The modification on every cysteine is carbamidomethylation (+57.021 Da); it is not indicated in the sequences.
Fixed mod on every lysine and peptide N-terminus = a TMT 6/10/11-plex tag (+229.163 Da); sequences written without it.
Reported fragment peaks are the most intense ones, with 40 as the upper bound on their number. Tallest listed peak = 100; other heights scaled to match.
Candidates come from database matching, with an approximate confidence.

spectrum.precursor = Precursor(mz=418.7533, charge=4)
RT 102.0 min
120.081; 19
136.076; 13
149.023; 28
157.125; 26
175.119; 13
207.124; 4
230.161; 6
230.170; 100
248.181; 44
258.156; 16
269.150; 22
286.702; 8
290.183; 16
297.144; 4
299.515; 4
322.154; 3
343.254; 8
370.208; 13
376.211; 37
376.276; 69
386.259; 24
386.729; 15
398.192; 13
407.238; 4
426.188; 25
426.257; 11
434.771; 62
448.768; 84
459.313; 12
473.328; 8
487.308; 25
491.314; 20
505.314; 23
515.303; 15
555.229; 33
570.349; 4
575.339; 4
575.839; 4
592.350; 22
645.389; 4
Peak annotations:
y1	376.276
y2	505.314
y3	592.350
b1	343.254
b5++	448.768
b5+++	299.515
y2-H2O	487.308
b3-NH3	645.389
b8-H2O++	575.339
immonium Y	136.076
whole tag	230.170
b8-H2O++ 13C	575.839
Ranking:
- LYRPHLASEK, 0.98
Modifications: only the fixed ones | Elemental formula: C71[13C]8H128N18[15N]2O19 | Calculated mass: 1670.9874 Da | Matched intensity: 42% | Backbone bonds with an ion: 5 of 9 | Protein match: Tyrosine-protein kinase BTK (BTK, Q06187) | Protein positions: 616-625 | Organism: Homo sapiens | Measured neutral mass: 1670.984 Da | Order not fixed by the main ion series: Y2-H5, L6-A7

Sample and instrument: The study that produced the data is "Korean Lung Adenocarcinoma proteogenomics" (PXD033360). Sample organism: Homo sapiens. Experimental condition: material: lung tissue; clinical group: never-smoker lung adenocarcinoma without EGFR or ALK alteration; extract: tryptic peptides, high-pH reversed-phase fraction, global proteome; fraction: 17. Digestion of the proteins employed trypsin. Setup: Q Exactive, HCD.